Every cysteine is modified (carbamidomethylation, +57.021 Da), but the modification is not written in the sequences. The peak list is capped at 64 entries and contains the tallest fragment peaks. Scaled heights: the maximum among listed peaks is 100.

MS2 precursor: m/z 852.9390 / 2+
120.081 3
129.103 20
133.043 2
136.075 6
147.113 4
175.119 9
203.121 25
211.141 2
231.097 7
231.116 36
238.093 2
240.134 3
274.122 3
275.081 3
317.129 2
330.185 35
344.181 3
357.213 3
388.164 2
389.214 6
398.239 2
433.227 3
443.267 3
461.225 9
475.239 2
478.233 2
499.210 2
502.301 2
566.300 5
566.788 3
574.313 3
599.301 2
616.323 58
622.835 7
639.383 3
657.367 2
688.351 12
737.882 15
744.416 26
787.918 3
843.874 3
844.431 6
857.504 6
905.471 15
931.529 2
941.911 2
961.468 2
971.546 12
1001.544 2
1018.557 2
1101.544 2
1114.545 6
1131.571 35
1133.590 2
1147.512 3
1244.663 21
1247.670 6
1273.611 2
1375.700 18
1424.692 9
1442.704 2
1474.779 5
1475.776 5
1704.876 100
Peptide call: MVVMLCNLKPVNMR (prob. 99%)
Modifications: only the fixed ones; Elemental formula: C72H129N21O18S4; Mass error: -4.3 ppm; Intensity explained: 77%; Bonds covered: 9 of 13; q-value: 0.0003
What each peak is: 175.119 (y1); 616.323 (y5); 744.416 (y6); 857.504 (y7); 971.546 (y8); 1131.571 (y9); 1244.663 (y10); 622.835 (y10++); 1375.700 (y11); 688.351 (y11++); 1474.779 (y12); 737.882 (y12++); 231.116 (b2); 330.185 (b3); 461.225 (b4); 574.313 (b5); 961.468 (b8); 599.301 (y5-NH3); 1114.545 (y9-NH3); 203.121 (a2); 433.227 (a4); 844.431 (precursor-NH3++); 1704.876 (precursor); 274.122 (int. LC); 275.081 (int. CN); 388.164 (int. LCN); 443.267 (int. VVML); 133.043 (immonium C(cam)); 1475.776 (y12 13C)

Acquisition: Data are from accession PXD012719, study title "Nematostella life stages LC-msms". organism=Nematostella vectensis. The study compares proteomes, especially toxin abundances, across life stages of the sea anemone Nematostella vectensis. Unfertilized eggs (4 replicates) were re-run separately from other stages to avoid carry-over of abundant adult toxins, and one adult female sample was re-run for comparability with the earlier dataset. Eggs dejellied with cysteine; lysis in 8 M urea/ammonium bicarbonate, DTT/iodoacetamide, trypsin digestion, C18 StageTip desalting; nanoUHPLC 180-min gradient on 50 cm PepMap C18, Q Exactive Plus, data-dependent top-15 HCD. Proteins were proteolysed with trypsin. These are deconvoluted peaks, so an ion of higher charge, the precursor included, can appear at its 1+ m/z.